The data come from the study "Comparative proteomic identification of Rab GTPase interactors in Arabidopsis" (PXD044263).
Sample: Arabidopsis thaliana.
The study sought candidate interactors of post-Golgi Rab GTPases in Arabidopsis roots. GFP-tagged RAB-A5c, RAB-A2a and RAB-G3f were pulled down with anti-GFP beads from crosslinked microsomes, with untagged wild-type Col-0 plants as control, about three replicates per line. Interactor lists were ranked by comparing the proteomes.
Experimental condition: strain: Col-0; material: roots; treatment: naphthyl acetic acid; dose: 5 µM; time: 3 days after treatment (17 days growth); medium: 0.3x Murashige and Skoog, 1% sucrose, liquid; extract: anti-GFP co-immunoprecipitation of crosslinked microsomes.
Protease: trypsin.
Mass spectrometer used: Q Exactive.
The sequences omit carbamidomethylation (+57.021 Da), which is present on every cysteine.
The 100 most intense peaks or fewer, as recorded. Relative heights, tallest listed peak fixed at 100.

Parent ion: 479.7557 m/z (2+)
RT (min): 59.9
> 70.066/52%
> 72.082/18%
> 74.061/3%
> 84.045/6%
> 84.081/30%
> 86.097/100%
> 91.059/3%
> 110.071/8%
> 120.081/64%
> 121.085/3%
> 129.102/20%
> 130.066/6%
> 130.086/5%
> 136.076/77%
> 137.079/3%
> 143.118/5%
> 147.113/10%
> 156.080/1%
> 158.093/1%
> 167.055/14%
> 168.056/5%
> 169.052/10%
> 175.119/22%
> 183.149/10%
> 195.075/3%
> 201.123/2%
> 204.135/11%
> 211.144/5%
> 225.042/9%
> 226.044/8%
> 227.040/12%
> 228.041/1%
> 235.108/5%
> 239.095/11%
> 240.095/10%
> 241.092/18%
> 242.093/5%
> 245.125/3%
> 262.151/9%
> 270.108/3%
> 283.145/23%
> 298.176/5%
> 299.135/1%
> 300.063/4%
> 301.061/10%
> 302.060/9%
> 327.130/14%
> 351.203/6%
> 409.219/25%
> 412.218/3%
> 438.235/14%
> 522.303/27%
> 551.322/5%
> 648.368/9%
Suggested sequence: YFPLSFGK
Reliability: almost certain
Elemental formula: C49H67N9O11; Calculated mass: 957.4960 Da; Matched intensity: 62%; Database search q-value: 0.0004; Measured neutral mass: 957.497 Da; Order not shown by the fragments: Y1-F2
Explained peaks: 147.113 is y1 +K, 204.135 is y2 +G, 351.203 is y3 +F, 438.235 is y4 +S, 551.322 is y5 +L, 648.368 is y6 +P, 129.102 is y1-H2O, 130.086 is y1-NH3, 283.145 is a2, 183.149 is int PL-CO, 201.123 is int LS, 211.144 is int PL, 235.108 is int SF, 298.176 is int PLS, 70.066 is P immonium, 84.081 is K-NH3 immonium, 86.097 is L/I immonium, 120.081 is F immonium, 136.076 is Y immonium, 121.085 is F immonium isotope, 137.079 is Y immonium isotope